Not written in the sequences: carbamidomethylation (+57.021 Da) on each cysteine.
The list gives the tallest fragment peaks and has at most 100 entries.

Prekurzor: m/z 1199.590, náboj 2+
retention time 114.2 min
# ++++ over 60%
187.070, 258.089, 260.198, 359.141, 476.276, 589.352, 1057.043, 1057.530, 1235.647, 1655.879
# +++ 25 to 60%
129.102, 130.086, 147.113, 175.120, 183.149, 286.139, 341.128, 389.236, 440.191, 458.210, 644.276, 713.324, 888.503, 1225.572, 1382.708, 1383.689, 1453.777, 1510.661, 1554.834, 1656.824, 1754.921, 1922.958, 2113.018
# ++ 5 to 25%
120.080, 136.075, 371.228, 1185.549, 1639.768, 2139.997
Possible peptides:
1. GEVPCTVTTAFPLDEAVLSELK with a sodium ion in place of a proton (+21.982 Da) (unlocalised) | 0.90
Observed mass: 2397.165 Da
Identified fragments: 120.080 is immonium F; 129.102 is y1-H2O+; 130.086 is y1-NH3+; 147.113 is y1+; 187.070 is b2+; 258.089 is internal PC; 260.198 is y2+; 286.139 is b3+; 341.128 is internal PCT-H2O; 359.141 is internal PCT; 371.228 is y3-H2O+; 389.236 is y3+; 458.210 is internal VPCT; 476.276 is y4+; 589.352 is y5+; 644.276 is b6+; 888.503 is y8+; 1057.043 is y19++; 1235.647 is y11+; 1382.708 is y12+; 1453.777 is y13+; 1510.661 is b14+; 1655.879 is y15+; 1754.921 is y16+; 2113.018 is y19+

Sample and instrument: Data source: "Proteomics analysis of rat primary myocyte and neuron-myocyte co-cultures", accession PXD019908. The sample was obtained from Rattus norvegicus. Proteins were proteolysed with trypsin. Instrument of acquisition: Q Exactive.